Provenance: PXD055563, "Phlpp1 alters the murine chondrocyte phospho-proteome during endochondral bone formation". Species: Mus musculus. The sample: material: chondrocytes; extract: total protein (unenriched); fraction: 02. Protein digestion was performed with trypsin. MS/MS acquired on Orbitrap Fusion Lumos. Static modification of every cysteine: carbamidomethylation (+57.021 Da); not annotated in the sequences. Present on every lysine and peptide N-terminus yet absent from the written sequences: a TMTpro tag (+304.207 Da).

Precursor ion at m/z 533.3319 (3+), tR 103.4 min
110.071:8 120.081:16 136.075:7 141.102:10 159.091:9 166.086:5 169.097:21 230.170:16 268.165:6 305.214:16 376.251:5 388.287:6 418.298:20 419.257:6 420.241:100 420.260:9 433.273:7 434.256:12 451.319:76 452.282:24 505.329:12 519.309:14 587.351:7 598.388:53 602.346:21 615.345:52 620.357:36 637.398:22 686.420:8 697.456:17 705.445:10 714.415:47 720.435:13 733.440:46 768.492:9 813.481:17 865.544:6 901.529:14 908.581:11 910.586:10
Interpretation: N(+0.98)VTLPAVFK - very high, 99%
Theoretical neutral mass: 1596.9736 Da
Matched intensity: 59%
Bonds covered: 8 of 8
Protein: Large ribosomal subunit protein uL4 (Rpl4, Q9D8E6)
Position in protein: 21-29
Taxon: Mus musculus
Measured neutral mass: 1596.974 Da
Order not shown by the fragments: none
Marked peaks:
451.319,y1
598.388,y2
697.456,y3
768.492,y4
865.544,y5
433.273,y5 2+
420.241,b1
519.309,b2
620.357,b3
733.440,b4
901.529,b6
602.346,b3-H2O
705.445,a4
141.102,internal-PA-CO
169.097,internal-PA
268.165,internal-PAV
120.081,imm F
305.214,intact tag